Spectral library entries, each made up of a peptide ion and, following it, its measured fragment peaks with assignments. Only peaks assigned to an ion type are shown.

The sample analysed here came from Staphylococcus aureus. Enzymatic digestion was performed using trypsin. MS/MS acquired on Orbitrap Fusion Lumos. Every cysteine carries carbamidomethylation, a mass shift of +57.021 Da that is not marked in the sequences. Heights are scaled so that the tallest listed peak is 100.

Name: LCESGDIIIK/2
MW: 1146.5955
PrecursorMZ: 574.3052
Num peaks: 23
129.102 5 y1-H2O
130.086 4 y1-NH3
133.042 5 imm(C(cam))
147.112 11 y1
227.174 5 internal-II
246.127 11 a2
260.196 13 y2
262.086 12 internal-CE-CO
274.121 18 b2
290.079 8 internal-CE
373.172 16 internal-SGDI
373.282 12 y3
403.164 6 b3
429.231 6 y8-NH3²⁺
486.363 7 y4
508.755 7 y9-H2O²⁺
517.765 12 y9²⁺
658.414 9 y6
745.446 57 y7
775.327 8 b7
856.478 14 y8-H2O
874.486 100 y8
1034.519 54 y9
Confidence in the match: 0.99

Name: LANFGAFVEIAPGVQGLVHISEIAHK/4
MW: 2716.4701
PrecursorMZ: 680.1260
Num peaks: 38
110.071 2 imm(H)
120.080 1 imm(F)
155.081 2 internal-PG
157.133 1 a2
185.128 2 b2
229.118 1 internal-VE
254.149 2 internal-PGV
266.161 1 y2-H2O
284.171 3 y2
299.170 1 b3
355.207 1 y3
376.188 1 internal-FVE
382.208 2 internal-PGVQ
468.290 1 y4
552.314 2 internal-PGVQGL
557.272 3 b6-NH3
574.298 1 b6
602.344 1 y11²⁺
684.369 4 y6
704.344 5 b7-NH3
721.369 4 b7
797.449 3 y7
803.409 3 b8-NH3
820.440 5 b8
885.000 1 y17²⁺
932.457 7 b9-NH3
934.509 8 y8
949.482 13 b9
1033.582 6 y9
1133.587 5 b11
1203.683 8 y11
1314.715 6 y12-NH3
1331.742 6 y12
1430.813 2 y13
1487.834 10 y14
1566.882 9 y15-H2O
1584.872 100 y15
1655.921 18 y16
Confidence in the match: 0.99